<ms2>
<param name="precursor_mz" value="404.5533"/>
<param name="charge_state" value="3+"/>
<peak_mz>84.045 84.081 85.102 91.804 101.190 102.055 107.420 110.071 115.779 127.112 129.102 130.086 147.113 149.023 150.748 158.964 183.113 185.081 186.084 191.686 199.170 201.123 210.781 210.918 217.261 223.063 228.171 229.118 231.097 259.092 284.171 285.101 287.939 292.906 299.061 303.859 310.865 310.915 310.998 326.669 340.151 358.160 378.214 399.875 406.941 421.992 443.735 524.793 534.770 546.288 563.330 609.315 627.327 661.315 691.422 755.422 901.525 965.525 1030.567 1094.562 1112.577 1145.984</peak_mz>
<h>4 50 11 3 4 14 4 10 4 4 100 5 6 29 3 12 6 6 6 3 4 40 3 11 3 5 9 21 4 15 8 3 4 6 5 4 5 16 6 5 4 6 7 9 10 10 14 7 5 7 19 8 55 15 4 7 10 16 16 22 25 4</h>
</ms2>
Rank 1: VEEVKPVM[Oxidation]HK, very strong
Modifications: oxidation on M8
Elemental formula: C53H90N14O16S
Calculated monoisotopic mass: 1210.6380 Da
Explained intensity: 57%
Organism: Candidatus Nitrosocaldus
Assigned peaks:
ion	m/z
imm E-H2O	84.045
imm K-NH3	84.081
imm E	102.055
imm H	110.071
y1-H2O	129.102
y1-NH3	130.086
y1	147.113
a2	201.123
b2	229.118
y2	284.171
b3-H2O	340.151
b3	358.160
y6++	378.214
y5-CH4SO	563.330
y5	627.327
y6-CH4SO	691.422
y6	755.422
y8-H2O	965.525
y9-H2O	1094.562
y9	1112.577

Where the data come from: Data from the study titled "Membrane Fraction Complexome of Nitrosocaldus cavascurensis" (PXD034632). Taxon: Candidatus Nitrosocaldus cavascurensis. Recorded for this sample: material: cell membrane fraction; medium: freshwater medium with 1 mM ammonium chloride and 1 mM pyruvate; setting: bioreactor batch culture at 68 °C, pH 7.0; extract: n-dodecyl-beta-D-maltoside solubilized membrane proteins, blue-native PAGE gel bands. Protease: trypsin. Measurements were performed with Q Exactive HF as the instrument. Fragments with a clear isotope pattern were recalculated as singly charged ions.